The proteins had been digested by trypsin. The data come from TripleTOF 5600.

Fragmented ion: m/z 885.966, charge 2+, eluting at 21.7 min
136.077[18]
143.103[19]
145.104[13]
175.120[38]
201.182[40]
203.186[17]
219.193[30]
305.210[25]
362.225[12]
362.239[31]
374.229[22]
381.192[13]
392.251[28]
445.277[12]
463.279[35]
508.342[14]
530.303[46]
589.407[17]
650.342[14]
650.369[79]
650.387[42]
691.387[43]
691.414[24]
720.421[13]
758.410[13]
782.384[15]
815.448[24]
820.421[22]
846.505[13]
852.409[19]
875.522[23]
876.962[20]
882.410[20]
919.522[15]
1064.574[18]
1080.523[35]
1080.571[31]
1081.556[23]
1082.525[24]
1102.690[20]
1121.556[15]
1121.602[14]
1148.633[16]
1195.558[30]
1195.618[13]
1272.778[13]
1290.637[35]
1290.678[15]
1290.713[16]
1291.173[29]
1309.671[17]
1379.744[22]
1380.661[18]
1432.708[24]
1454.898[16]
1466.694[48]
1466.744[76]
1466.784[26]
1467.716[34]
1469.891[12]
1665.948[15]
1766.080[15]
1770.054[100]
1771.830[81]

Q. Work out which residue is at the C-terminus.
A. The residue is arginine (R).

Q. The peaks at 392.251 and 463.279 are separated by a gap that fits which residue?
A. Subtraction gives 71.028, which matches the residue mass of alanine (A) (71.037).

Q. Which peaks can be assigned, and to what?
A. y1 at 175.120 | y6 at 650.369 | y8 at 852.409 | y10 at 1080.523 | y11 at 1195.558 | b1 at 392.251 | b2 at 463.279 | b4 at 691.387 | b5 at 820.421 | b8 at 1121.556 | y12-H2O at 1290.637 | b2-H2O at 445.277 | precursor-H2O²⁺ at 876.962 | cleaved tag at 305.210

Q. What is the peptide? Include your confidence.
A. (+304.21)-SAIDEVSDTGAFVR
Reliability: 99%

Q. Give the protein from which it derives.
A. GST C-terminal domain-containing protein (Ahy_B04g070758, A0A444ZJ26), residues 4 to 17.